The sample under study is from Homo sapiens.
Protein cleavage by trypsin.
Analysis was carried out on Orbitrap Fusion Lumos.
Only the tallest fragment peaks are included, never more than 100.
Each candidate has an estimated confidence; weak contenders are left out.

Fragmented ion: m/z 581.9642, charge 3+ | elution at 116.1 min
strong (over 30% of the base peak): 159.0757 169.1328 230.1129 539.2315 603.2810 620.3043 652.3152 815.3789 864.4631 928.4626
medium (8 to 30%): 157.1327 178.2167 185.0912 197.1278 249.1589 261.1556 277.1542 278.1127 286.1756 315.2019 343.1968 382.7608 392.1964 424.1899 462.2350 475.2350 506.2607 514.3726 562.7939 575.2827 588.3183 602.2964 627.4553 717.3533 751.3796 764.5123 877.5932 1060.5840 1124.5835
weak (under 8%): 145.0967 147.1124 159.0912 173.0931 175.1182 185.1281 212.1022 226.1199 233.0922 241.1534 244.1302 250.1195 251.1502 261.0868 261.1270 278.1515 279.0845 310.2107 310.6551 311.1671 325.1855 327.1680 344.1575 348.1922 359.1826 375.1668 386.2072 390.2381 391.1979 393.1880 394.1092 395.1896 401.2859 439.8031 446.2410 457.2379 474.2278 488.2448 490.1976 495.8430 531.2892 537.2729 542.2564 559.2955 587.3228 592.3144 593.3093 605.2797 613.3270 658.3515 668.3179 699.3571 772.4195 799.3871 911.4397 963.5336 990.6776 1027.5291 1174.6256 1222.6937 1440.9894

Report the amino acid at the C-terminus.
Lysine, i.e. K.

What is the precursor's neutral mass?
Take the m/z, subtract 1.00728, multiply what remains by 3, and you get 1742.871 Da.

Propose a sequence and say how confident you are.
SAAIYNPVIYIM[Oxidation]MNK
Estimated probability: 0.98
Not ruled out: -

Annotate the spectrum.
y1 147.1124
internal-AI-CO 157.1327
b2 159.0757
internal-PV-CO 169.1328
internal-AI 185.1281
internal-PV 197.1278
b3-H2O 212.1022
b3 230.1129
y2-NH3 244.1302
internal-IY-CO 249.1589
internal-YN-CO 250.1195
internal-IM[Oxidation] 261.1270
y2 261.1556
internal-IY 277.1542
internal-YN 278.1127
internal-M[Oxidation]M 279.0845
internal-PVI 310.2107
a4 315.2019
b4-H2O 325.1855
b4 343.1968
internal-AIY 348.1922
y3-NH3 375.1668
internal-IYI 390.2381
internal-IYN 391.1979
y3 392.1964
internal-YIM[Oxidation] 424.1899
internal-AIYN 462.2350
y4-CH4SO 475.2350
b5-H2O 488.2448
b5 506.2607
internal-IYIM[Oxidation] 537.2729
y4 539.2315
y9^2 562.7939
y5-CH4SO 588.3183
b6-H2O 602.2964
b6-NH3 603.2810
b6 620.3043
y5 652.3152
b7 717.3533
y6-CH4SO 751.3796
y6 815.3789
y7-CH4SO 864.4631
y7-NH3 911.4397
y7 928.4626
y8-CH4SO 963.5336
y8 1027.5291
y9-CH4SO 1060.5840
y9 1124.5835
y10-CH4SO 1174.6256

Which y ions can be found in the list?
y1, y2, y3, y4, y5, y6, y7, y8 and y9.

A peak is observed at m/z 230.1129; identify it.
The peak at m/z 230.1129 is b3: the first 3 residues (SAA), charge 1+.